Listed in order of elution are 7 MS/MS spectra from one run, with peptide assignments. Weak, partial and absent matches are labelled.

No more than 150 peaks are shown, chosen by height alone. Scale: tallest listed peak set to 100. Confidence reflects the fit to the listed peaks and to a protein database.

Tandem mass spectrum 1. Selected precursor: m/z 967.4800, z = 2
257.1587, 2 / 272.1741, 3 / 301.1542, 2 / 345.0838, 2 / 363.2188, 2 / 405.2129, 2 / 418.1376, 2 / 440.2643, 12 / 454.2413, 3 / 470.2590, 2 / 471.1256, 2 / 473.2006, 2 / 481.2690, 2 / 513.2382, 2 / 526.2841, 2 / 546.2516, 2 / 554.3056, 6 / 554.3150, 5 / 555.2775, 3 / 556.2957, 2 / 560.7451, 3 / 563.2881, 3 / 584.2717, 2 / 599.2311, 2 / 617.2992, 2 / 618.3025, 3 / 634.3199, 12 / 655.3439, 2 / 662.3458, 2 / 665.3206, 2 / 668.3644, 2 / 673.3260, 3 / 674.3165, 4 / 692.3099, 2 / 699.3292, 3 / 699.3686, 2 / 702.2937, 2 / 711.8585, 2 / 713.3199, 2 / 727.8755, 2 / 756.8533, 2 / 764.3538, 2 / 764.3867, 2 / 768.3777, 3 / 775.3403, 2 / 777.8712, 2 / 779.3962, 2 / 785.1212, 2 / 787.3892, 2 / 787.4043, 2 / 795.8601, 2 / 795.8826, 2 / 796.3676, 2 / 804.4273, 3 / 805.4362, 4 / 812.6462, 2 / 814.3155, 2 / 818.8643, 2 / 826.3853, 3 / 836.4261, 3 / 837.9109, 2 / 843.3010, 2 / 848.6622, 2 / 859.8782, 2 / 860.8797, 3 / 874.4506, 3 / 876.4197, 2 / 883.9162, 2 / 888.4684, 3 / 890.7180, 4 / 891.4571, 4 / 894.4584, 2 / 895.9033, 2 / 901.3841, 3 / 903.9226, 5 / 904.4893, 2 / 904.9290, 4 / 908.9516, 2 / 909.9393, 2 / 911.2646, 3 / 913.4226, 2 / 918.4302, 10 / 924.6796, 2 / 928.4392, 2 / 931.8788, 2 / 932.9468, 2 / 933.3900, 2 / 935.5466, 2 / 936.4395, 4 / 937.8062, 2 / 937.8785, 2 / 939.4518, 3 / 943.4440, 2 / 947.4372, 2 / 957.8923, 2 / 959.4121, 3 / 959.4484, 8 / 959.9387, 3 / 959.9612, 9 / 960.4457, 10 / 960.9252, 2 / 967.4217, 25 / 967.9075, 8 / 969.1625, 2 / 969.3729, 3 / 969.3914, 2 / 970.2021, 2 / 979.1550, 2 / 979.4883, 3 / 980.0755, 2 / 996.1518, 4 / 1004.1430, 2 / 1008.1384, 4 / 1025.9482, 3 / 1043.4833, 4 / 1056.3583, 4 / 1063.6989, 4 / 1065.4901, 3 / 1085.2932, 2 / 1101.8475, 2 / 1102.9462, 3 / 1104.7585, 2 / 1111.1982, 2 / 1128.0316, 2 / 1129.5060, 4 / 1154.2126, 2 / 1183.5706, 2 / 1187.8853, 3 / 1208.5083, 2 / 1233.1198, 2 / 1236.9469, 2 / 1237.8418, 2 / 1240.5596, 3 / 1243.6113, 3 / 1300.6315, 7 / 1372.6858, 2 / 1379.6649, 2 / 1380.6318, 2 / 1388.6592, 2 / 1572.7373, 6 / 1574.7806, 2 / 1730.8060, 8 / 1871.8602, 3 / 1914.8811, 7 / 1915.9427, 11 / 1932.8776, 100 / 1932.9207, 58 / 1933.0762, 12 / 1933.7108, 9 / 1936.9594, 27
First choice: VYVSNAGLSN[Deamidated]M[Oxidation]NINPAPR (confidence 45%) / VYVSNAGLSNM[Oxidation]N[Deamidated]INPAPR (confidence 35%)
Annotation (best match): 272.1741 -> y2, 440.2643 -> y4, 546.2516 -> b5-17, 554.3056 -> y5, 563.2881 -> b5, 617.2992 -> b6-17, 634.3199 -> b6, 673.3260 -> b7-18, 674.3165 -> b7-17, 777.8712 -> y15-18^2, 787.4043 -> b8-17, 804.4273 -> b8, 836.4261 -> y16^2, 891.4571 -> b9, 908.9516 -> y17-18^2, 1043.4833 -> y9, 1243.6113 -> y11, 1300.6315 -> y12, 1380.6318 -> b13, 1572.7373 -> y15

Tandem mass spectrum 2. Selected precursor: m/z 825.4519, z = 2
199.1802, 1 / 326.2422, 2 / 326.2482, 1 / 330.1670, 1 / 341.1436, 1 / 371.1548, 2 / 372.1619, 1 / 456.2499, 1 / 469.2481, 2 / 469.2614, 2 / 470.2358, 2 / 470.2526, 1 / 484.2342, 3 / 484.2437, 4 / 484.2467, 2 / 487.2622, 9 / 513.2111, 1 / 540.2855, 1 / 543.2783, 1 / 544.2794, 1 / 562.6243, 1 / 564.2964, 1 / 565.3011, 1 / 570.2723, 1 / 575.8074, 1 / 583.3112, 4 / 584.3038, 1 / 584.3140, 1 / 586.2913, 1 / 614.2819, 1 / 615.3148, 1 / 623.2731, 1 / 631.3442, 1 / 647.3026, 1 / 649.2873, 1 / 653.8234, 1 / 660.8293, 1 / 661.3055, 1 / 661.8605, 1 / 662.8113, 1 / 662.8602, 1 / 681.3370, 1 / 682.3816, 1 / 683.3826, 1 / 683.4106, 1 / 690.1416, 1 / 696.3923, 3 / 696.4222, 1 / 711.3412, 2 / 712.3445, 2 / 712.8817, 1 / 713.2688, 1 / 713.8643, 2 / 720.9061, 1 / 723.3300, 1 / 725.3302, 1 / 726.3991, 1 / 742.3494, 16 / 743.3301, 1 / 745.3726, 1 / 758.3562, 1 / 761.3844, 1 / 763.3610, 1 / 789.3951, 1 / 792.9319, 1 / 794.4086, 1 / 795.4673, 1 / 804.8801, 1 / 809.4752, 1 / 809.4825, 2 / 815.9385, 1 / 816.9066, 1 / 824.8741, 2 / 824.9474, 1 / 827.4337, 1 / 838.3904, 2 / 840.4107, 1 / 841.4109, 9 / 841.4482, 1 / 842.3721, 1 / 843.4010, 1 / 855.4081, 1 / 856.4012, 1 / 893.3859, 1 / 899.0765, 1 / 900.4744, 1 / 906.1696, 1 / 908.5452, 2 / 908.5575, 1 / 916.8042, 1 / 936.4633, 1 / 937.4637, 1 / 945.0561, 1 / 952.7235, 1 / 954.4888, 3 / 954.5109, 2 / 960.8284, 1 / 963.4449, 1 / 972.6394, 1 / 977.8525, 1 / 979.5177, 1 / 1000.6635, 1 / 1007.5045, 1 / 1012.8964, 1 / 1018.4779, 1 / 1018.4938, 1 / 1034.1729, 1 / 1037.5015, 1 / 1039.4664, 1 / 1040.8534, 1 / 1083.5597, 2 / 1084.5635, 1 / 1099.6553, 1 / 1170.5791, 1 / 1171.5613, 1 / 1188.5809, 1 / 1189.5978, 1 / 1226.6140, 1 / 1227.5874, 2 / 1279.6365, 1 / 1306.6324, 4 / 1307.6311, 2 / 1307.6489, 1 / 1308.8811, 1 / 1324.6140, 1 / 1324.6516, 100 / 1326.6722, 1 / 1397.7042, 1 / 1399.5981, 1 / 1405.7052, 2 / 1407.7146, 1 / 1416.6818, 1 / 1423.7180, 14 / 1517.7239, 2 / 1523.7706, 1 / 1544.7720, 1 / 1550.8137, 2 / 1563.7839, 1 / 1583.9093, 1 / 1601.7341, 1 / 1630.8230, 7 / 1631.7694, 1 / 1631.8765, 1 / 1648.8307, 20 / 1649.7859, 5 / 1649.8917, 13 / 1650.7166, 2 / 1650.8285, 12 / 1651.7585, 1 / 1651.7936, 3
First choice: LLVPGSELVGT[Dehydrated]DPNTR (confidence 55%) / LLVPGSELVGTD[Dehydrated]PNTR (confidence 30%)
Annotation (best match): 199.1802 -> a2, 326.2422 -> b3, 330.1670 -> int. SEL, 371.1548 -> int. PGSE, 469.2481 -> y4-18, 470.2358 -> y4-17, 470.2526 -> y4-18 isotope, 484.2437 -> int. PGSEL, 487.2622 -> y4, 583.3112 -> int. PGSELV, 584.3140 -> int. PGSELV isotope, 653.8234 -> y13-18^2, 696.3923 -> b7, 725.3302 -> y7-17, 742.3494 -> y7, 809.4752 -> b8, 841.4109 -> y8, 908.5452 -> b9, 954.5109 -> y9, 1170.5791 -> y11, 1227.5874 -> y12, 1306.6324 -> y13-18, 1307.6311 -> y13-18 isotope, 1324.6516 -> y13, 1405.7052 -> y14-18, 1423.7180 -> y14, 1649.8917 -> p

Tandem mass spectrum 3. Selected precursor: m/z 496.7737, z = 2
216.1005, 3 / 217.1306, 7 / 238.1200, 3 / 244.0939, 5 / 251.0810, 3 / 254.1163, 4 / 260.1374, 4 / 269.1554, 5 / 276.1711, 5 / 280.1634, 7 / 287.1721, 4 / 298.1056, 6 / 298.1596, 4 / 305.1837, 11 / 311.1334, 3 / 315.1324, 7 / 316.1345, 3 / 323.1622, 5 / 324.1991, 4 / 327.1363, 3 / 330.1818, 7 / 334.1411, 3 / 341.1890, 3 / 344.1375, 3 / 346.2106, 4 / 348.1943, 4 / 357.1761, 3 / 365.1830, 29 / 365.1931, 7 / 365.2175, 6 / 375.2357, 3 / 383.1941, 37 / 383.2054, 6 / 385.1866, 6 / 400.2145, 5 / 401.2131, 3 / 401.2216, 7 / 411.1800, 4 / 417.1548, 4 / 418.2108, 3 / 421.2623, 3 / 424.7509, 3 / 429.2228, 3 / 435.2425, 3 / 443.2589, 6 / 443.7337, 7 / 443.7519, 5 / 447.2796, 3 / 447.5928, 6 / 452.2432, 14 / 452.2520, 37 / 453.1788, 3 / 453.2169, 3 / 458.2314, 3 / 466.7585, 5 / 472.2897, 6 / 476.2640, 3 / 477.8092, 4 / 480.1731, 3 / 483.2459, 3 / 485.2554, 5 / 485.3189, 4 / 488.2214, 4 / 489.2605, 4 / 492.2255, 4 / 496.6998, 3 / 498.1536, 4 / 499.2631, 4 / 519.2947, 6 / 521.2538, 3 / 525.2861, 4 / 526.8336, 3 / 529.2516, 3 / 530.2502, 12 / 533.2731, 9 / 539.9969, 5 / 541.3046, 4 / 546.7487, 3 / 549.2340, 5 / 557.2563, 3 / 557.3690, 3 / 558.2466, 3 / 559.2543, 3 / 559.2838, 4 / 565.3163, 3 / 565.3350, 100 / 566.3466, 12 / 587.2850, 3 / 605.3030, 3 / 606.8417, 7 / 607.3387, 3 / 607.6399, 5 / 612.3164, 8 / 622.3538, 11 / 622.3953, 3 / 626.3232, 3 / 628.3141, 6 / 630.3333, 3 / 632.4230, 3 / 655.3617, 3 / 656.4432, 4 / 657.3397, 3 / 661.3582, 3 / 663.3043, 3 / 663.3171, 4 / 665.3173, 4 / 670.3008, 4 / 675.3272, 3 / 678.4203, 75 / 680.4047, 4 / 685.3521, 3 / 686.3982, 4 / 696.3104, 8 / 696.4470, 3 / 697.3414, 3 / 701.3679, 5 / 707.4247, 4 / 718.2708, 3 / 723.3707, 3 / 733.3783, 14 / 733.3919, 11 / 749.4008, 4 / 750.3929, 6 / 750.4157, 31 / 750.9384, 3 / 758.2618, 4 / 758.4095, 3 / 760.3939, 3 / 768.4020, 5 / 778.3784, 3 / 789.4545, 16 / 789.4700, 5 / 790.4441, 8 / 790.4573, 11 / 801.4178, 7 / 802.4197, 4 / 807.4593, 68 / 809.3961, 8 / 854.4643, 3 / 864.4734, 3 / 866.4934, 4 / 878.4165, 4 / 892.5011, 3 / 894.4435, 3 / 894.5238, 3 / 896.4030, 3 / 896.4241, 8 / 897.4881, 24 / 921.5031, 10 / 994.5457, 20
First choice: ANEIIFSAK (confidence 99%)
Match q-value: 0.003
Annotation: 287.1721 -> y3-18, 298.1056 -> b3-17, 305.1837 -> y3, 315.1324 -> b3, 316.1345 -> b3 isotope, 330.1818 -> int. IFS-18, 348.1943 -> int. IFS, 357.1761 -> int. NEI, 411.1800 -> b4-17, 452.2520 -> y4, 541.3046 -> b5, 565.3350 -> y5, 678.4203 -> y6, 789.4545 -> y7-18, 790.4441 -> y7-17, 790.4573 -> y7-18 isotope, 807.4593 -> y7, 921.5031 -> y8

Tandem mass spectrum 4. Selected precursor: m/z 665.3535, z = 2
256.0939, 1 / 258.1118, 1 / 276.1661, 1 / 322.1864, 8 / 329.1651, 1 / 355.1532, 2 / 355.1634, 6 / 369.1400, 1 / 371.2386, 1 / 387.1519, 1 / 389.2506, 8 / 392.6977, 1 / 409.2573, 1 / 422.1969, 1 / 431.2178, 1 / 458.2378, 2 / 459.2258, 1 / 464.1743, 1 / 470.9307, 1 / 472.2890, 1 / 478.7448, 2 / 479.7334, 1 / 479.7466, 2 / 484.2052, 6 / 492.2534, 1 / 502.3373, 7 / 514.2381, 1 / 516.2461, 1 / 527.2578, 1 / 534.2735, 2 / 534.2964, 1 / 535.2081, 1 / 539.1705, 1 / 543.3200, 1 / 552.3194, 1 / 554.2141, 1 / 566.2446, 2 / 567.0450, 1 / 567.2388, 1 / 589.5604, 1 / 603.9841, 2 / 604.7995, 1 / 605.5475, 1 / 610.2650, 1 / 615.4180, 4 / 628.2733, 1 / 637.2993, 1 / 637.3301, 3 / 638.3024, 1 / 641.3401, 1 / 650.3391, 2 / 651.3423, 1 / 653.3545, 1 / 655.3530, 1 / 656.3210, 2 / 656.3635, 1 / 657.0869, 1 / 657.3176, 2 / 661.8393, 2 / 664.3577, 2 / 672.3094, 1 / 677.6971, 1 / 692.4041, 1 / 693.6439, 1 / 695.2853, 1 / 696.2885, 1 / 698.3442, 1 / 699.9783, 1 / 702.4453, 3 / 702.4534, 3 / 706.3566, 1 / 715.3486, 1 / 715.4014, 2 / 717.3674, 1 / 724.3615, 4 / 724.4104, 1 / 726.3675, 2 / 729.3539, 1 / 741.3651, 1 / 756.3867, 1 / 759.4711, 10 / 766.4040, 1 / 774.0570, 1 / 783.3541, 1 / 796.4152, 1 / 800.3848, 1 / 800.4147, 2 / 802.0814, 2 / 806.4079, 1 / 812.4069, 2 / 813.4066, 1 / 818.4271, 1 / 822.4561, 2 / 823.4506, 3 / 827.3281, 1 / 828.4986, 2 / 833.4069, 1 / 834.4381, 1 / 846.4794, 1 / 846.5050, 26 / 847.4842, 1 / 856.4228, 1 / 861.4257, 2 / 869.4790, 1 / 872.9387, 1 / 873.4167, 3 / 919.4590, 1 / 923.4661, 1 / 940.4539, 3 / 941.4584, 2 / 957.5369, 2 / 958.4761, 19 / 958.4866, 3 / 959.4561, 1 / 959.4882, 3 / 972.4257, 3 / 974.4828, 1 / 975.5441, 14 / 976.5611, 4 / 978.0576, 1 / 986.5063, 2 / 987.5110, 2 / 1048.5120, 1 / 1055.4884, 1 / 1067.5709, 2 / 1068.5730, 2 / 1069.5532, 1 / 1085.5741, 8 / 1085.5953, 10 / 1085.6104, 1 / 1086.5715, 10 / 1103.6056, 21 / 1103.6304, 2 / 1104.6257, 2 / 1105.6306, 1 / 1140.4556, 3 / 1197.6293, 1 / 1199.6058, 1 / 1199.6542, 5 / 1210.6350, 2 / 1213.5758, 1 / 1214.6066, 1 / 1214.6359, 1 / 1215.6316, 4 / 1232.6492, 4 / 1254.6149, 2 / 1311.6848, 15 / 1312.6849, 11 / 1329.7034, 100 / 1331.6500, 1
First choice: PEQESGSLILTR (confidence 99%)
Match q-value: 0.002
Annotation: 276.1661 -> y2, 355.1634 -> b3, 369.1400 -> int. EQE-18, 371.2386 -> y3-18, 387.1519 -> int. EQE, 389.2506 -> y3, 484.2052 -> b4, 502.3373 -> y4, 554.2141 -> b5-17, 615.4180 -> y5, 702.4534 -> y6, 759.4711 -> y7, 828.4986 -> y8-18, 846.5050 -> y8, 957.5369 -> y9-18, 975.5441 -> y9, 1085.5953 -> y10-18, 1086.5715 -> y10-17, 1103.6056 -> y10, 1214.6359 -> y11-18, 1215.6316 -> y11-17, 1232.6492 -> y11, 1329.7034 -> p

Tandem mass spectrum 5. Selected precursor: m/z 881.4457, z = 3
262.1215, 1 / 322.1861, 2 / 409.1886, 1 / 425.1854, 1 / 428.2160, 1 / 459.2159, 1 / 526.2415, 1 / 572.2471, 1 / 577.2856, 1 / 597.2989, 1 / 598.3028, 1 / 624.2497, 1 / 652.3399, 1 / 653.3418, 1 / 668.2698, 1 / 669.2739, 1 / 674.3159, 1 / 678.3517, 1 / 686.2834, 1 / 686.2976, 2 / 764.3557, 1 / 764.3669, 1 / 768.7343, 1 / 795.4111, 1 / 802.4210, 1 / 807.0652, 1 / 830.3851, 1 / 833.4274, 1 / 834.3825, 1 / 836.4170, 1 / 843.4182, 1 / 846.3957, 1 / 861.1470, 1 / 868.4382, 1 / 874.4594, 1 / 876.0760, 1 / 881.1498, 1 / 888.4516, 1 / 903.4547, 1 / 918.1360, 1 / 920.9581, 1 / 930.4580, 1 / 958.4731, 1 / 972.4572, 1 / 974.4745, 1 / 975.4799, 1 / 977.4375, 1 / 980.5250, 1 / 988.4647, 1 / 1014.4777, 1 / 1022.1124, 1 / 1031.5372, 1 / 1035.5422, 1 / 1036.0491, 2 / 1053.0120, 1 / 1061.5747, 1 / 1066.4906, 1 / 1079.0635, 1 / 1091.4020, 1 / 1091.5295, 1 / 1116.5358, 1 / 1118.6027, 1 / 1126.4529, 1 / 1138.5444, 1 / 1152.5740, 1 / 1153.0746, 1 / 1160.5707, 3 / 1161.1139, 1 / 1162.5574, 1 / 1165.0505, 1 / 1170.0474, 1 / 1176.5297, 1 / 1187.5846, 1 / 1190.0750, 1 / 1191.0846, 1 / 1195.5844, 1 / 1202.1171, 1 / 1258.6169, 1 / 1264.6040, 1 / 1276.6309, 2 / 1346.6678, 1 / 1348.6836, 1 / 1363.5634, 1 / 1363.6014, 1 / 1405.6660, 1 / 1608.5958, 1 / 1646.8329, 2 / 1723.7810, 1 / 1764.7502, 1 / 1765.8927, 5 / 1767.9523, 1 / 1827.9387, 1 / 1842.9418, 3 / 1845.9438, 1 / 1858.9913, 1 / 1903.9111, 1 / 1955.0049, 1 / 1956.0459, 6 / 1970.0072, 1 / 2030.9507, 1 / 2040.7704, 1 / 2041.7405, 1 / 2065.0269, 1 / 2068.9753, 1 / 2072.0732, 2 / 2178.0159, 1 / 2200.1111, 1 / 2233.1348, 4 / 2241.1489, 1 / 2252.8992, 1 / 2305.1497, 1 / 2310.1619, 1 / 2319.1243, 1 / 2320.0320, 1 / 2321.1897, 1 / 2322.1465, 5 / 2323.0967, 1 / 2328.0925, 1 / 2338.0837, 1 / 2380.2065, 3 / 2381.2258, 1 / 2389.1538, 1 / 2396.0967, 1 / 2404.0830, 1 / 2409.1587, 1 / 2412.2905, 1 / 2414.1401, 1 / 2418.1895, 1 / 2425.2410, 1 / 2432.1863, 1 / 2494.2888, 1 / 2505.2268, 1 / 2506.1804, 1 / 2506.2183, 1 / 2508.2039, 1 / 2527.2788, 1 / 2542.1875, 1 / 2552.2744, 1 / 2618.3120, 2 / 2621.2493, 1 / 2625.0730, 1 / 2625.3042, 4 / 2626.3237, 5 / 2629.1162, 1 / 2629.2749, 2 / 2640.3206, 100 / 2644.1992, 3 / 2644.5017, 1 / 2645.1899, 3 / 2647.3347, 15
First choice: FNFYNPLVDRVPLNDGQGGVTYR as its M+1 isotope (confidence 90%)
Annotation: 262.1215 -> b2, 409.1886 -> b3, 572.2471 -> b4, 652.3399 -> y6, 653.3418 -> y6 isotope, 686.2976 -> b5, 1035.5422 -> y19^2, 1036.0491 -> y19^2 isotope, 1066.4906 -> y10, 1152.5740 -> b21^2, 1153.0746 -> b21^2 isotope, 1162.5574 -> y11-17, 1258.6169 -> y12-18, 1276.6309 -> y12, 1348.6836 -> b11-17, 1646.8329 -> y15, 1858.9913 -> y17, 1956.0459 -> y18, 2233.1348 -> y20, 2380.2065 -> y21, 2381.2258 -> y21 isotope, 2494.2888 -> y22

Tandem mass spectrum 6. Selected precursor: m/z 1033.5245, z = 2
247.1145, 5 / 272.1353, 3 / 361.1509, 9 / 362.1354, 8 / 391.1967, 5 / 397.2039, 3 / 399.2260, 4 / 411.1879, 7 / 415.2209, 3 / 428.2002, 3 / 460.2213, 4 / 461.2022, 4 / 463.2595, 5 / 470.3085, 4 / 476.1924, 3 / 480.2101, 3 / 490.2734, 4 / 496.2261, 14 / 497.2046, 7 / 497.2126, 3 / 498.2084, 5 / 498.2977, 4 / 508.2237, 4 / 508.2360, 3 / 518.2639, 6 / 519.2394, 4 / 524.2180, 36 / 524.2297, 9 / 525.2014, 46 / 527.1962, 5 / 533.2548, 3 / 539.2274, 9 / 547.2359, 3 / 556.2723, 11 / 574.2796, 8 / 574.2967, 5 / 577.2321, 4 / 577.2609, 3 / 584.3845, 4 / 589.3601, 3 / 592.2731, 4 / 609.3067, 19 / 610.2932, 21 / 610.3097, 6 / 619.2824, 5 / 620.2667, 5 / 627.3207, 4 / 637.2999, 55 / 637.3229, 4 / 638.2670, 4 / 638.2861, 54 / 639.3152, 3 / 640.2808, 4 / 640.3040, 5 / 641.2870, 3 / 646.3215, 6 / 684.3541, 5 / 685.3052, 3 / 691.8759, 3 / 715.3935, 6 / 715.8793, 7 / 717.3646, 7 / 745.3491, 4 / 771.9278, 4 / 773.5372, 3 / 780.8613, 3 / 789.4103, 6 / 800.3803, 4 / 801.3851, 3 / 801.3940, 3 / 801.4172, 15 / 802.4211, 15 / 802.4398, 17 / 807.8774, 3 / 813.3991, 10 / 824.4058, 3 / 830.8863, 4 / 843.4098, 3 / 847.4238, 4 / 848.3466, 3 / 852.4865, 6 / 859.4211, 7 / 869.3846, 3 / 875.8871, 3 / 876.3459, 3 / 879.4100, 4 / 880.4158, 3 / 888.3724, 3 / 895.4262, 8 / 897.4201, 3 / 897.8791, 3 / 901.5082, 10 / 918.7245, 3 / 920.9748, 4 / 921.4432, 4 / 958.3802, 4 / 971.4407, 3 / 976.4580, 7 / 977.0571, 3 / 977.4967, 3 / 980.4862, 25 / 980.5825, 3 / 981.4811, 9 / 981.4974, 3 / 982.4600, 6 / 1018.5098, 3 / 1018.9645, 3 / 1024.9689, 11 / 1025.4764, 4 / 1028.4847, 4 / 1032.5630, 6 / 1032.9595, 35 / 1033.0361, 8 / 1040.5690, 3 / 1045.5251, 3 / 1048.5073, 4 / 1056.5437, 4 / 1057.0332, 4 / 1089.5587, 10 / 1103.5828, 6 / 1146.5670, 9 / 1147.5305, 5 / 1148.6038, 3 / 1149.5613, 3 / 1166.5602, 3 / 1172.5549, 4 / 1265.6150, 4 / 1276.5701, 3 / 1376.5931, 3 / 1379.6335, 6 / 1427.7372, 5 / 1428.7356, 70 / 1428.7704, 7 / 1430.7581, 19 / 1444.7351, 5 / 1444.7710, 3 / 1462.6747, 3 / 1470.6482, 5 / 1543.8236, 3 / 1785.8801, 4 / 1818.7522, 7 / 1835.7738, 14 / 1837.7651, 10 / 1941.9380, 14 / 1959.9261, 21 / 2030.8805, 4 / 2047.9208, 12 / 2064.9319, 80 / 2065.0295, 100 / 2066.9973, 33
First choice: M[Oxidation]VNYIPIEGMVSQNVLNK as its M+1 isotope (confidence 15%) / M[Oxidation]VN[Deamidated]YIPIEGMVSQNVLNK (confidence 15%)
Annotation (best match): 247.1145 -> b2, 361.1509 -> b3, 391.1967 -> int. NYI, 397.2039 -> int. PIEG, 460.2213 -> b4-64, 524.2180 -> b4, 609.3067 -> a5, 610.3097 -> a5 isotope, 619.2824 -> b5-18, 620.2667 -> b5-17, 637.2999 -> b5, 802.4398 -> y7, 847.4238 -> b7, 901.5082 -> y8, 1089.5587 -> y10, 1147.5305 -> b10-17, 1428.7356 -> y13, 2065.0295 -> p

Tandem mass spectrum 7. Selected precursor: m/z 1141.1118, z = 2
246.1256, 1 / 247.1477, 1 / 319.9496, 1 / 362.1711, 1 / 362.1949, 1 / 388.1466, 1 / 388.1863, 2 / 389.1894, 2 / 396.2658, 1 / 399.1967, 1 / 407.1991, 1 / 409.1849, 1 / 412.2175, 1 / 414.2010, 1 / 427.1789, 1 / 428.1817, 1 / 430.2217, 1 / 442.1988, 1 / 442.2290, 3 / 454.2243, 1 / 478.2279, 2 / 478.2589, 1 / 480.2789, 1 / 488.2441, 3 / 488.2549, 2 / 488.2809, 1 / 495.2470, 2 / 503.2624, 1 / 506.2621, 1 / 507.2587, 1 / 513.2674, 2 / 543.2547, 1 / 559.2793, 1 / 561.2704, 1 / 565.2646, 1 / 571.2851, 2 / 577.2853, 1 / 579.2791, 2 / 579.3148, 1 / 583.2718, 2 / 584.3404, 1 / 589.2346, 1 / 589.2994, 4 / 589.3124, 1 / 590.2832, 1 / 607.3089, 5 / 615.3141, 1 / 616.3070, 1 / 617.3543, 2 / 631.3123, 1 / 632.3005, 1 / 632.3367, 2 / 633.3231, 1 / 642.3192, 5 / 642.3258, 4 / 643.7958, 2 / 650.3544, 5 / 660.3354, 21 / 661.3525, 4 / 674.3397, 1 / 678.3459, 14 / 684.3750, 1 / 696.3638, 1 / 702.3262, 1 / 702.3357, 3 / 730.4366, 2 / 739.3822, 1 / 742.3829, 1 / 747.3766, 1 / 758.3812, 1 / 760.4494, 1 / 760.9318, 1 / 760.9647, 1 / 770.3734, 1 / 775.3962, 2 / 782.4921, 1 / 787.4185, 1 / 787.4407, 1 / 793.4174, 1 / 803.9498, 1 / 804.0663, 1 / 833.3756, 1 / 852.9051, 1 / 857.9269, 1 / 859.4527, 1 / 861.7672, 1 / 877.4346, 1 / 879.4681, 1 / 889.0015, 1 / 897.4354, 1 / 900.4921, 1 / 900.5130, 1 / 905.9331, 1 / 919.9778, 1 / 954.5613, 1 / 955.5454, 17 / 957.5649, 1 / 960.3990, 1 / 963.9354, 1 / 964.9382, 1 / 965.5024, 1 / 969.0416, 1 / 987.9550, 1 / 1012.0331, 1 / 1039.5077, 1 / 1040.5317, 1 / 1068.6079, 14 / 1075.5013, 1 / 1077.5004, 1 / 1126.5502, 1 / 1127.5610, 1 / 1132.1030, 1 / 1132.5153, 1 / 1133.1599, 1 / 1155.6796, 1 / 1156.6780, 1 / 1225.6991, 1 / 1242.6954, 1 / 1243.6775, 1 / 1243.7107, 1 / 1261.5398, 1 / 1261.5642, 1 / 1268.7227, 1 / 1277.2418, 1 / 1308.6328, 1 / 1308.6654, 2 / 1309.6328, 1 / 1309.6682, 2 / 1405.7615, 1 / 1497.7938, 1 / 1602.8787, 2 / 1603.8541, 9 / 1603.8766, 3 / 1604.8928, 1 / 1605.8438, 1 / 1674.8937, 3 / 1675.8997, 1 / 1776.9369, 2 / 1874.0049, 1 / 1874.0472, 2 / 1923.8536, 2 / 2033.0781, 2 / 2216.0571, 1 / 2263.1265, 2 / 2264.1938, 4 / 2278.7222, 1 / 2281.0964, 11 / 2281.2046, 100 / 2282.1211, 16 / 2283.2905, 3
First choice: FTGTVTAPTYSSIPGALQ[Deamidated]DILK (confidence 85%)
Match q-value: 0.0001
Annotation: 362.1711 -> int. PTY, 407.1991 -> b4, 488.2549 -> b5-18, 506.2621 -> b5, 579.3148 -> a6, 583.2718 -> int. PGALQ[Deamidated]D, 589.2994 -> b6-18, 607.3089 -> b6, 617.3543 -> y5, 650.3544 -> a7, 660.3354 -> b7-18, 678.3459 -> b7, 730.4366 -> y6, 775.3962 -> b8, 793.4174 -> y15-18^2, 879.4681 -> y17-18^2, 955.5454 -> y9, 1039.5077 -> b10, 1126.5502 -> b11, 1127.5610 -> b11 isotope, 1132.1030 -> p-18^2, 1242.6954 -> y12, 1308.6328 -> b13-18, 1309.6328 -> b13-18 isotope, 1405.7615 -> y13, 1603.8541 -> y15, 1674.8937 -> y16, 1675.8997 -> y16 isotope, 2033.0781 -> y20, 2281.2046 -> p

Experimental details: Source species: Chryseobacterium nematophagum. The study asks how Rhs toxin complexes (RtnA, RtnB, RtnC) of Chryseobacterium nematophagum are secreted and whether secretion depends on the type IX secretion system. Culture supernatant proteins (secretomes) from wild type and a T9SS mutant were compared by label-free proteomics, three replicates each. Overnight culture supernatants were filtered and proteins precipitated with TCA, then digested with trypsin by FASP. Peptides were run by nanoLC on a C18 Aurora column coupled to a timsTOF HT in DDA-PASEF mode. The digesting enzyme was trypsin. Data acquired on timsTOF HT.